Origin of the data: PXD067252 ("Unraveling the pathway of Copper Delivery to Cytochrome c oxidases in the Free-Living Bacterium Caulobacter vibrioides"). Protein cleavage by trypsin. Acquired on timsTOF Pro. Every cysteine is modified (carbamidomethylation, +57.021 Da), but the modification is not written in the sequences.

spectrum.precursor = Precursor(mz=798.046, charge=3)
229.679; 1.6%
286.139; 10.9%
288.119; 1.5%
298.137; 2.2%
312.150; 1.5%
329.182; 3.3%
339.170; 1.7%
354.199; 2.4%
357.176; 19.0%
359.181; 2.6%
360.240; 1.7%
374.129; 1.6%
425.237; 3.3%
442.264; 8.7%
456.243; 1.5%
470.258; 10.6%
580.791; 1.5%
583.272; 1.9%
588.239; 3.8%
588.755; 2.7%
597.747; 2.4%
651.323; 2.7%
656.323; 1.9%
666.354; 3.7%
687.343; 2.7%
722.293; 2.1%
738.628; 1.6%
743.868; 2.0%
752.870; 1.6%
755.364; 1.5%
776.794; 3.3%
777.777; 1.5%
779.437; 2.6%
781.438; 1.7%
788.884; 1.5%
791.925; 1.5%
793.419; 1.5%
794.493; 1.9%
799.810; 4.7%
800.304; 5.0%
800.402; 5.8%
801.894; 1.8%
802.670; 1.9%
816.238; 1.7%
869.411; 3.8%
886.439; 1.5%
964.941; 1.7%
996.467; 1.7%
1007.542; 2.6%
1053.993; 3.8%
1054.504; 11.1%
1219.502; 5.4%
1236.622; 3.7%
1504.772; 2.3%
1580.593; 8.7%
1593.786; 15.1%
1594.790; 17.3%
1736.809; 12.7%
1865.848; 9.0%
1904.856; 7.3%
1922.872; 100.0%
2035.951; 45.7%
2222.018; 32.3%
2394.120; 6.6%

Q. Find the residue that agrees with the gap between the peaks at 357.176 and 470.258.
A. Observed 113.082, residue mass 113.084, matched to leucine or isoleucine (L/I).

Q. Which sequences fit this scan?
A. GLDAIGETMMHGGDIDLFESKR
Probability correct: 0.99

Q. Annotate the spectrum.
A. 666.35 y5, 779.44 y6, 1007.54 y8, 1236.62 y11, 687.34 y12++, 752.87 y13++, 1736.81 y15, 1865.85 y16, 1922.87 y17, 2035.95 y18, 1053.99 y19++, 2222.02 y20, 286.14 b3, 357.18 b4, 470.26 b5, 656.32 b7, 1904.86 y17-H2O, 339.17 b4-H2O, 329.18 a4, 442.26 a5, 288.12 internal GET

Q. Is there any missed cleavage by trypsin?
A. Cleavage was missed after K21, for a total of 1.

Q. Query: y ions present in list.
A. y5, y6, y8, y11, y12, y13, y15, y16, y17, y18, y19 and y20.